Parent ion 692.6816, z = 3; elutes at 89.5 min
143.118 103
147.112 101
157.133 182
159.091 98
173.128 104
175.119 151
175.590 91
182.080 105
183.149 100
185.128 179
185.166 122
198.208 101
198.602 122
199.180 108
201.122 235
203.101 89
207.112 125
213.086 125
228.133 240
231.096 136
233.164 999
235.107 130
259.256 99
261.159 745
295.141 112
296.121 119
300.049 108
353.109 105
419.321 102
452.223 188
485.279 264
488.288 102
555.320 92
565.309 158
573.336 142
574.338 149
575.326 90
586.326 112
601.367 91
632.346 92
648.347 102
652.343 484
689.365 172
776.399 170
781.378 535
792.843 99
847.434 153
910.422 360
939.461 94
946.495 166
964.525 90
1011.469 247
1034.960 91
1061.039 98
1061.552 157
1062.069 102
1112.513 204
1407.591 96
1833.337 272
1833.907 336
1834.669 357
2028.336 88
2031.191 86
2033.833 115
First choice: LFIGGLSFETTEESLRNY
Confidence in the match: high, 99%
Molecular formula: C94H142N22O31
Precursor error: +0.9 ppm
Matched intensity: 52%
From protein: Heterogeneous nuclear ribonucleoproteins A2/B1 (HNRNPA2B1, P22626)
Taxon: Homo sapiens
Precursor neutral mass: 2075.023 Da
Specificity: one end was not made by the enzyme
Order not shown by the fragments: L1-F2, I3-G5, S7-E9
Annotated peaks: int. LS-CO (173.13) | y1 (182.08) | int. LS (201.12) | int. TT (203.10) | int. SF-CO (207.11) | int. ET-H2O (213.09) | int. IGG (228.13) | int. ET (231.10) | a2 (233.16) | int. SF (235.11) | b2 (261.16) | y2 (296.12) | y3 (452.22) | b5 (488.29) | y4 (565.31) | b6 (601.37) | y5 (652.34) | y6 (781.38) | y7 (910.42) | b17-NH3²⁺ (939.46) | b9-H2O (946.50) | b9 (964.53) | y8 (1011.47) | y9 (1112.51)

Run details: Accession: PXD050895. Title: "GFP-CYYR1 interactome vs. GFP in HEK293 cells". Sample organism: Homo sapiens. Experimental condition: strain: HEK293; material: cell lysate; extract: GFP-Trap affinity pull-down. Digested with trypsin. Spectra were acquired by HCD fragmentation; the instrument was Q Exactive HF-X.